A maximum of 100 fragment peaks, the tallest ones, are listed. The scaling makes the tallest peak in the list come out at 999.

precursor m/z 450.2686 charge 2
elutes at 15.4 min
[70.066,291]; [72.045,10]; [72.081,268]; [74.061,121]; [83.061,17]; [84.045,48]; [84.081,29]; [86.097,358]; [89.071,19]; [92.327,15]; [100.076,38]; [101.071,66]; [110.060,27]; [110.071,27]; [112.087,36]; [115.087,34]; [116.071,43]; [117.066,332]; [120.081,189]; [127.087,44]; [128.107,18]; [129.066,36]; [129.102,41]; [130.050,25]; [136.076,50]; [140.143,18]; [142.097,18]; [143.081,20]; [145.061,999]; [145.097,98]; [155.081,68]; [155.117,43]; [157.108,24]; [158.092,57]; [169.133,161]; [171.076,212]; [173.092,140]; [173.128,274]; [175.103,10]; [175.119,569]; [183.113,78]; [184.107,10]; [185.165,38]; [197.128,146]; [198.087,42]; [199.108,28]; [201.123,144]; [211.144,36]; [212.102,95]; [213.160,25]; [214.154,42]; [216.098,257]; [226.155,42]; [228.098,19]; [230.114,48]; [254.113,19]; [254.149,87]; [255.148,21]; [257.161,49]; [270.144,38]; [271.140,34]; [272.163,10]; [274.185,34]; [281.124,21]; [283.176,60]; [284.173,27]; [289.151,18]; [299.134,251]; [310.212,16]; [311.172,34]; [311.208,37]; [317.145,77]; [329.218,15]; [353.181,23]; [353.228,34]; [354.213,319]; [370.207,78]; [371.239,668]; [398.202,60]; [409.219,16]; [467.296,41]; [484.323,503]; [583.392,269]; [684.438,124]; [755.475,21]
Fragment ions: Imm-P 70.066; Imm-V 72.081; Imm-T 74.061; Imm-L/I 86.097; internal GA-28 101.071; Imm-R-17 112.087; a(2) 117.066; internal GA 129.066; b(2) 145.061; internal AT-28 145.097; internal AT-18 155.081; y(1)-18 157.108; y(1)-17 158.092; internal PV-28 169.133; internal AT 173.092; internal TV-28 173.128; y(1) 175.119; internal TV-18 183.113; internal VI-28 185.165; internal PV 197.128; b(3)-18 198.087; internal TV 201.123; internal IP 211.144; internal GAT-18 212.102; internal VI 213.160; b(3) 216.098; internal GAT 230.114; y(2)-17 257.161; y(2) 274.185; a(4) 289.151; b(4)-18 299.134; internal VIP 310.212; b(4) 317.145; y(3)-18 353.228; y(3)-17 354.213; y(3) 371.239; b(5)-18 398.202; y(4)-17 467.296; y(4) 484.323; y(5) 583.392; y(6) 684.438; y(7) 755.475
Ranked matches:
- SGATVIPVR (99%)
Theoretical neutral mass: 898.5236 Da
Mass error: -1.1 ppm
Bond coverage: 7 of 8
Neutral mass: 898.523 Da

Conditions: Digestion was done with trypsin. Fragmentation type: HCD.